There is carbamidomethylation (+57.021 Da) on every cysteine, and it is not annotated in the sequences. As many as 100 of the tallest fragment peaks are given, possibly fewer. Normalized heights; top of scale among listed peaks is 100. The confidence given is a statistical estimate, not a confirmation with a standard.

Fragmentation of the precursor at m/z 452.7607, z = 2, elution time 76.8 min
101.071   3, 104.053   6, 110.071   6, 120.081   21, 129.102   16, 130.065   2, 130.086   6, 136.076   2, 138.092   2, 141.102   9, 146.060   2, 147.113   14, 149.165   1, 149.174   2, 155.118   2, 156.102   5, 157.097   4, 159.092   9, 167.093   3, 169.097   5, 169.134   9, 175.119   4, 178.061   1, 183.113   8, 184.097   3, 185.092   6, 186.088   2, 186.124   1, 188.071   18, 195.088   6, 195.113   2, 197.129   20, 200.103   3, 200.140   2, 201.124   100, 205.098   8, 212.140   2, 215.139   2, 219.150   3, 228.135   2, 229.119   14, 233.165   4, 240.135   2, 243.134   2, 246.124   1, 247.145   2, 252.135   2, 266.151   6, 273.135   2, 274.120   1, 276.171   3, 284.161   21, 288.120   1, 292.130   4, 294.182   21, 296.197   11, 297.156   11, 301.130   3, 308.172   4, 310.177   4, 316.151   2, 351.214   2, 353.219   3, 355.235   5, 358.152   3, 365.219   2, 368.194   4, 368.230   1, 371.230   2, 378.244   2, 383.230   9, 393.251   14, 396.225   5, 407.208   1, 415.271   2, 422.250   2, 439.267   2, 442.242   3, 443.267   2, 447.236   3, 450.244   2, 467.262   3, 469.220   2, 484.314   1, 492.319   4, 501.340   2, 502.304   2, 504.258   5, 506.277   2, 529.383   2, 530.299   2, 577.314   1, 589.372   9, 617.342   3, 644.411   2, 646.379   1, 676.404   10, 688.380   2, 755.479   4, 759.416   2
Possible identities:
1. DLSPVVFK 0.99
PTMs: none; Formula: C43H69N9O12; Monoisotopic mass: 903.5066 Da; Precursor error: +0.3 ppm; Cleavages seen: 6 of 7; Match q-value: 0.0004; Residues whose order the peaks leave open: D1-L2
Identified fragments: 147.11 y(1); 294.18 y(2); 393.25 y(3); 492.32 y(4); 589.37 y(5); 676.40 y(6); 229.12 b(2); 316.15 b(3); 129.10 y(1)-H2O; 130.09 y(1)-NH3; 276.17 y(2)-H2O; 201.12 a(2); 266.15 SPV-H2O internal; 284.16 SPV internal; 296.20 PVV internal; 383.23 SPVV internal; 443.27 PVVF internal; 120.08 immonium F

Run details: The sample was sourced from Fusobacterium nucleatum subsp. nucleatum ATCC 23726. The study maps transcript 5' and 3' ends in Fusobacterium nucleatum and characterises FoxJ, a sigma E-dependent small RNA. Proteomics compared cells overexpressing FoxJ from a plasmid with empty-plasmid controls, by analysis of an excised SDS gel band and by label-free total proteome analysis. Protein digestion was performed with trypsin. The measurements used Orbitrap Fusion as the mass spectrometer and HCD for fragmentation.